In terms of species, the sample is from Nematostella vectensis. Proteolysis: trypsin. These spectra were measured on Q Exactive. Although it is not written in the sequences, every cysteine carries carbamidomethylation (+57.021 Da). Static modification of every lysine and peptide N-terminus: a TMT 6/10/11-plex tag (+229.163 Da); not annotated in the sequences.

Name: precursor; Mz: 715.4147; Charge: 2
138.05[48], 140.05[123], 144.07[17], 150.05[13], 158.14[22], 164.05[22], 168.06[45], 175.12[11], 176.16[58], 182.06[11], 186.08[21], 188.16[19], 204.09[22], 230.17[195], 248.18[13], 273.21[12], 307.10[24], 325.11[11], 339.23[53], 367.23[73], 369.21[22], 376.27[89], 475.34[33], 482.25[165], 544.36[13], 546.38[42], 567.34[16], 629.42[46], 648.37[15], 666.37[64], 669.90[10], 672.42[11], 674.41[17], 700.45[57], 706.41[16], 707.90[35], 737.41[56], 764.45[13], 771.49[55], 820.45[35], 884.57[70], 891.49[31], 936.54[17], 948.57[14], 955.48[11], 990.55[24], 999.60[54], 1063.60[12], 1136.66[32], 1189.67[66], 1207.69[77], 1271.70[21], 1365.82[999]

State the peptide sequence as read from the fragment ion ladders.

Charge 2+ and m/z 715.4147 put the neutral mass of the precursor at 1428.815 Da.

y ladder, starting at 19.018 for water plus a proton, read from the C-terminus:
y1 376.27: +357.25 = K(+229.16)
y2 475.34: +99.07 = V
y3 546.38: +71.04 = A
y5 764.45: +218.07 = a mass that would fit A + M(+15.99), or M + S
y7 948.57: +184.12 = a mass that would fit A + L/I
y8 1063.60: +115.03 = D
What is left from the last y ion to MH+: 366.22 = H with the terminal +229.16

b ladder as read from the N-terminus, with a proton (1.007) as the base:
b1 367.23: +366.22 = H with the terminal +229.16
b2 482.25: +115.02 = D
b4 666.37: +184.12 = a mass that would fit A + L/I
b5 737.41: +71.04 = A
b7 955.48: +218.07 = a mass that would fit A + M(+15.99), or M + S
Step from the final b ion to the whole peptide (MH+ - H2O): 456.33 = a mass that would fit K(+229.16) + V

Joining the ladders at b 737.41 and y 546.38: 147.04 = M(+15.99)

Sequence with mass gaps: HD[184.12 Da]AM[Oxidation]AVK.

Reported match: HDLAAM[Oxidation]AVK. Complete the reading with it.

LA accounts for the 184.12 gap (calc. 184.121).
Whole peptide: calculated 1428.816 Da, measured 1428.815.

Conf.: confident
Identified fragments: [(230.17, "tag ion"), (339.23, "a1"), (367.23, "b1"), (369.21, "b5(2+)"), (376.27, "y1"), (475.34, "y2"), (482.25, "b2"), (546.38, "y3"), (567.34, "a3"), (629.42, "y4-CH4SO"), (666.37, "b4"), (700.45, "y5-CH4SO"), (706.41, "parent-H2O(2+)"), (737.41, "b5"), (764.45, "y5"), (771.49, "y6-CH4SO"), (820.45, "b6-CH4SO"), (884.57, "y7-CH4SO"), (891.49, "b7-CH4SO"), (948.57, "y7"), (955.48, "b7"), (990.55, "b8-CH4SO"), (999.60, "y8-CH4SO"), (1063.60, "y8")]